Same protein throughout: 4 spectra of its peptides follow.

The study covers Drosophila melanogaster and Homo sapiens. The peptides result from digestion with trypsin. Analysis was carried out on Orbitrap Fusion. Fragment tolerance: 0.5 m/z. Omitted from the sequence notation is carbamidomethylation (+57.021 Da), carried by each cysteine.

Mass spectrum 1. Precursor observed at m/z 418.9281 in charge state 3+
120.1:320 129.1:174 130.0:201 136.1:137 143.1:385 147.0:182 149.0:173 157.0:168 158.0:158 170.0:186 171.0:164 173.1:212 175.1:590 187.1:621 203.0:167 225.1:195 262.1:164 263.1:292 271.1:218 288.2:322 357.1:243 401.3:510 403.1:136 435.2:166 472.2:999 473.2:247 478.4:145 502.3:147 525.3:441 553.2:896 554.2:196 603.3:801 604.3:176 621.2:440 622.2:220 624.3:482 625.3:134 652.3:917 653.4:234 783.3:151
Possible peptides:
- SLRPVVMAILR 99%
Labelled peaks:
* 157.0 = y1-H2O
* 173.1 = a2
* 175.1 = y1
* 271.1 = y2-NH3
* 288.2 = y2
* 357.1 = b3
* 401.3 = y3 or y7(2+)
* 472.2 = y4
* 473.2 = y4 iso1
* 553.2 = b5
* 554.2 = b5 iso1
* 603.3 = y5
* 604.3 = y5 iso1
* 652.3 = b6
* 653.4 = b6 iso1
* 783.3 = b7

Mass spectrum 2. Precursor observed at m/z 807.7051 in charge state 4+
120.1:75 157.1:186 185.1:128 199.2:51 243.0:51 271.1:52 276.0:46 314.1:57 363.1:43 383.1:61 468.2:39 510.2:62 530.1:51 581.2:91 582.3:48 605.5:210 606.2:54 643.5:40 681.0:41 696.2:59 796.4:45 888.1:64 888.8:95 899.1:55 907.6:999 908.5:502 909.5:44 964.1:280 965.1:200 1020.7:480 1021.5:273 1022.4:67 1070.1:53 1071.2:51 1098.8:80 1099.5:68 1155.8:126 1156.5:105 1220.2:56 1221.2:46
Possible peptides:
- AIESFQLENGVLLPSLRPMLPLLDLHGVR 99%
Labelled peaks:
* 120.1 = imm F
* 157.1 = a2 or y1-H2O
* 185.1 = b2
* 383.1 = b4-H2O
* 468.2 = y4
* 510.2 = y9(2+)
* 530.1 = b5-H2O
* 581.2 = y5
* 605.5 = y16(3+)
* 696.2 = y6
* 907.6 = y16(2+)
* 964.1 = y17(2+)
* 1020.7 = y18(2+)
* 1070.1 = y19(2+)
* 1098.8 = y20(2+)
* 1155.8 = y21(2+)
* 1220.2 = y22(2+)

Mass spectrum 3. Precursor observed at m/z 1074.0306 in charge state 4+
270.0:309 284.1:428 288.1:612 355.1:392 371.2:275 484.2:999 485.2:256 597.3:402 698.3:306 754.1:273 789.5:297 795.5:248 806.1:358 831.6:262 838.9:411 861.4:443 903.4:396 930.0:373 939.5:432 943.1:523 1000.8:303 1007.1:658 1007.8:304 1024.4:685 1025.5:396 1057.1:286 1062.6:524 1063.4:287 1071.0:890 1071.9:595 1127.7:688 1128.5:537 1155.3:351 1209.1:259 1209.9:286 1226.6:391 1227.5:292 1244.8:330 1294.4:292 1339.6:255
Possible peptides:
- ESALTTIEHSGPAPDAVEAYIQESSVASILAMYYTLHTAR 99%
Labelled peaks:
* 288.1 = b3
* 484.2 = y4
* 485.2 = y4 iso1
* 597.3 = y5
* 698.3 = y6
* 754.1 = b15(2+)
* 789.5 = b16(2+)
* 838.9 = b17(2+)
* 861.4 = y7
* 903.4 = b18(2+)
* 1000.8 = y27(3+)
* 1007.1 = y18(2+)
* 1024.4 = y8
* 1025.5 = y8 iso1
* 1071.0 = y19(2+)
* 1127.7 = y20(2+)
* 1209.1 = y21(2+)
* 1226.6 = y10
* 1227.5 = y10 iso1
* 1244.8 = y22(2+)
* 1339.6 = y11

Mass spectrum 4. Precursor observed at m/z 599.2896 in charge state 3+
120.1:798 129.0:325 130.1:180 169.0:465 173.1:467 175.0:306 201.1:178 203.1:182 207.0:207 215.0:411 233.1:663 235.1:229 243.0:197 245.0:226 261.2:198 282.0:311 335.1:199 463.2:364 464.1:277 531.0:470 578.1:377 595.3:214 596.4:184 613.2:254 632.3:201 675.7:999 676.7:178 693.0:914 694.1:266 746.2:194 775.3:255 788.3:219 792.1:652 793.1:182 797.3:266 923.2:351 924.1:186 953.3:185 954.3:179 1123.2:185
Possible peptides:
- FLPALMSLMVDDQCR 99%
Labelled peaks:
* 120.1 = imm F
* 175.0 = y1
* 233.1 = a2
* 243.0 = b2-H2O
* 261.2 = b2
* 335.1 = y2
* 463.2 = y3
* 578.1 = y4
* 693.0 = y5
* 694.1 = y5 iso1
* 792.1 = y6
* 793.1 = y6 iso1
* 923.2 = y7
* 924.1 = y7 iso1
* 1123.2 = y9

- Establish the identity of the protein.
  Negative elongation factor B (NELF-B, Q9Y113, Drosophila melanogaster).

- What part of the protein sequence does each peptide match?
  AIESFQLENGVLLPSLRPMLPLLDLHGVR (39-67), SLRPVVMAILR (117-127), FLPALMSLMVDDQCR (381-395), ESALTTIEHSGPAPDAVEAYIQESSVASILAMYYTLHTAR (407-446).

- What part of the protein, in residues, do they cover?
  16%, that is 95 of 594 residues.